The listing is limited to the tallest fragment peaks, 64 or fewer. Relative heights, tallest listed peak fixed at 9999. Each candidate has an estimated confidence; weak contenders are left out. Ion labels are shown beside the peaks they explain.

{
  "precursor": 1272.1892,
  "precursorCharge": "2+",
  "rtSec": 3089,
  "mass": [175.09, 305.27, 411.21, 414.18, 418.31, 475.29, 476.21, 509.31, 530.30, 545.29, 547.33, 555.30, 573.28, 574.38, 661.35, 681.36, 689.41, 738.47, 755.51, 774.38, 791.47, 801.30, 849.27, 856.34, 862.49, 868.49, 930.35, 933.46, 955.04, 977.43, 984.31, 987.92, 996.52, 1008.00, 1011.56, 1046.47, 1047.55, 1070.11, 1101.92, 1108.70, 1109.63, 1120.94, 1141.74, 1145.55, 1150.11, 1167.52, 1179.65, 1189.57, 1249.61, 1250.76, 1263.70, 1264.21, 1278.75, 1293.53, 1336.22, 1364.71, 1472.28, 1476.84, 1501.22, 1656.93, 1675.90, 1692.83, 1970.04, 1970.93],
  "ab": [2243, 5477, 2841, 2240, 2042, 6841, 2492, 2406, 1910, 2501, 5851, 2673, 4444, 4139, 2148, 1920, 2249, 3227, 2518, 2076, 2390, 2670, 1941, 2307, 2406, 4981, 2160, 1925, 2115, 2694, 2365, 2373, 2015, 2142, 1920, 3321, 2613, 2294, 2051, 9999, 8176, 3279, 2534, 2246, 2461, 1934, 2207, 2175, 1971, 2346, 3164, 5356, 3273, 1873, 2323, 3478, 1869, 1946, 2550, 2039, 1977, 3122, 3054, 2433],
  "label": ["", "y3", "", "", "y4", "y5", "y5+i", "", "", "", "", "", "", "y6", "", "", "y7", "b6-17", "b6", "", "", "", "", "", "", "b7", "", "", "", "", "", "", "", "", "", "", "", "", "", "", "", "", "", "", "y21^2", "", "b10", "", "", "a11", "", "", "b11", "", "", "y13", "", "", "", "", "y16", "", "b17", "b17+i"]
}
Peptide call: MLRPQEIPTLVNEGLYDVGITGK (0.90)
Elemental formula: C113H187N29O35S
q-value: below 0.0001

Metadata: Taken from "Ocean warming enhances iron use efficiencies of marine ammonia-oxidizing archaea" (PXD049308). The sample derives from Nitrosopumilus maritimus SCM1. Recorded for this sample: strain: SCM1; material: whole cells; medium: trace metal clean medium with 1 mM ammonia. The protein sample was treated with trypsin for digestion. Spectrometer: Orbitrap Fusion. Fragment masses are of low resolution, good to about 0.5 m/z.